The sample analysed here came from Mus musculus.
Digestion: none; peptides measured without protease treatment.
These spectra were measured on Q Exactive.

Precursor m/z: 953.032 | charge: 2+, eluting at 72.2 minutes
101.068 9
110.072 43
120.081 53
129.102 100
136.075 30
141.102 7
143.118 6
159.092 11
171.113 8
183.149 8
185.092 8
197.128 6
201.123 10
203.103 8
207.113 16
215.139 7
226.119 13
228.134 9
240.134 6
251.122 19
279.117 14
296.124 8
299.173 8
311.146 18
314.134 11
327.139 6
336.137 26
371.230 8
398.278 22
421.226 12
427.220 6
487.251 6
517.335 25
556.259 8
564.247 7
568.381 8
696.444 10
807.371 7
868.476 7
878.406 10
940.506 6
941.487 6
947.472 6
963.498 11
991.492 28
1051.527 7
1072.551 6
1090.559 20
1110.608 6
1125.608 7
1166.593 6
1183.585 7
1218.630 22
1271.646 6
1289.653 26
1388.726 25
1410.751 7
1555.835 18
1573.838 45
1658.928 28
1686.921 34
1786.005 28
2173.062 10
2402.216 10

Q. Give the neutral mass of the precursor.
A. First m/z − 1.00728, then × 2: 1904.049 Da.

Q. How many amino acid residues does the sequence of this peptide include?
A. Residues: 18.

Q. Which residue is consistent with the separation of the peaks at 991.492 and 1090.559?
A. Spacing 99.067 -> valine (V), residue mass 99.068.

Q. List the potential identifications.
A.
  MFGIDKDAIVQAVKGLVT	almost certain

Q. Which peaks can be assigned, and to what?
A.
517.34 y5
279.12 b2
336.14 b3
564.25 b5
807.37 b7
878.41 b8
991.49 b9
1090.56 b10
1218.63 b11
1289.65 b12
1388.73 b13
1573.84 b15
1686.92 b16
1786.01 b17
201.12 y2-H2O
371.23 y4-H2O
1072.55 b10-H2O
1271.65 b12-H2O
1555.84 b15-H2O
251.12 a2
963.50 a9
1658.93 a16
143.12 int(GI-CO)
171.11 int(GI)
228.13 int(VQ)
299.17 int(VQA)
398.28 int(VKGL)
120.08 immonium F

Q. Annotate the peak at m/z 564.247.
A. m/z 564.247 is labelled b5, which refers to the first 5 residues (MFGID), charge 1+.

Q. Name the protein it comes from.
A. Transketolase (Tkt, P40142), residues 604 to 621.